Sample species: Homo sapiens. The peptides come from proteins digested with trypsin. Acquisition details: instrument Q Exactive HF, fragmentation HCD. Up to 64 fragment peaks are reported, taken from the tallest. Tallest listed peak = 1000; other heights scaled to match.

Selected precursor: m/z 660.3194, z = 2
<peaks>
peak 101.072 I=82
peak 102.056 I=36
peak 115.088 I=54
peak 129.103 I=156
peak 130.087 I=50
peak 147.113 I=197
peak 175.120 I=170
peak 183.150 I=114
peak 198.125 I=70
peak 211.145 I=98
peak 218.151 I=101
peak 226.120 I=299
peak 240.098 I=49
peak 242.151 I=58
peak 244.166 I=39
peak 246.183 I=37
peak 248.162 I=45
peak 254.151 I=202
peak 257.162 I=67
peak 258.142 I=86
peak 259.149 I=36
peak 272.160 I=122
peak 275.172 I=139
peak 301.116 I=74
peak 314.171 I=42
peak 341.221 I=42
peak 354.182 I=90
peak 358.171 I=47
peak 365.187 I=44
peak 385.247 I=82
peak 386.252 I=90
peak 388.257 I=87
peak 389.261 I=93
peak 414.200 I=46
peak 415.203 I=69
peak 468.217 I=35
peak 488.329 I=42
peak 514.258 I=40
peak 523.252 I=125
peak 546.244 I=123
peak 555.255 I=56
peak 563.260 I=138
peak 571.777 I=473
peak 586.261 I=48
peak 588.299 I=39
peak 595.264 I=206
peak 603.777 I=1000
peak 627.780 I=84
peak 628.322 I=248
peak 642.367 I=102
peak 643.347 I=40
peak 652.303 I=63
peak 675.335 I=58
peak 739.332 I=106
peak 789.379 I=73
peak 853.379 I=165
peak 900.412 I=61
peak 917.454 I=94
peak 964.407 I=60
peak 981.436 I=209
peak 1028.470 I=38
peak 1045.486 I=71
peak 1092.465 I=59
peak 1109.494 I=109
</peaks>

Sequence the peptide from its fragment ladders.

Given a precursor m/z of 660.3194 and a charge of 2+, the neutral mass equals 1318.624 Da.

The y ions, taken from the C-terminus, build up from water plus a proton (19.018):
y1 147.113: +128.095 = K
y2 218.151: +71.038 = A
y3 365.187: +147.036 = M(+15.99)
y5 523.252: +158.065 = a gap that may be A + S, or G + T (this step gives no order)
y6 652.303: +129.051 = E
y7 739.332: +87.029 = S
y8 853.379: +114.047 = N
y9 981.436: +128.057 = Q
y10 1109.494: +128.058 = Q
Remainder from the last y ion to MH+: 210.14 = a gap that may be L/I + P (this step gives no order)

Sequence with mass gaps: {210.14}QQNSE{158.065}M(ox)AK.

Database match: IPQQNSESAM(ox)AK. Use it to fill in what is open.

The gap of 210.14 is IP, calculated 210.137.
The gap of 158.065 is SA, calculated 158.069.
The peptide's calculated mass is 1318.619 Da.

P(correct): 99%
Peak assignments: 147.113 -> y1 +K, 218.151 -> y2 +A, 365.187 -> y3 +M(ox), 523.252 -> y5 +SA, 652.303 -> y6 +E, 739.332 -> y7 +S, 853.379 -> y8 +N, 981.436 -> y9 +Q, 1109.494 -> y10 +Q, 555.255 -> y10 2+, 603.777 -> y11 2+ +P, 211.145 -> b2 +IP, 129.103 -> y1-H2O, 130.087 -> y1-NH3, 588.299 -> y6-CH4SO, 675.335 -> y7-CH4SO, 789.379 -> y8-CH4SO, 964.407 -> y9-NH3, 1092.465 -> y10-NH3, 546.244 -> y10-H2O 2+, 571.777 -> y11-CH4SO 2+, 595.264 -> y11-NH3 2+, 183.150 -> a2, 628.322 -> p-CH4SO 2+, 198.125 -> PQ-CO internal, 226.120 -> PQ internal, 354.182 -> PQQ internal, 101.072 -> immonium Q, 102.056 -> immonium E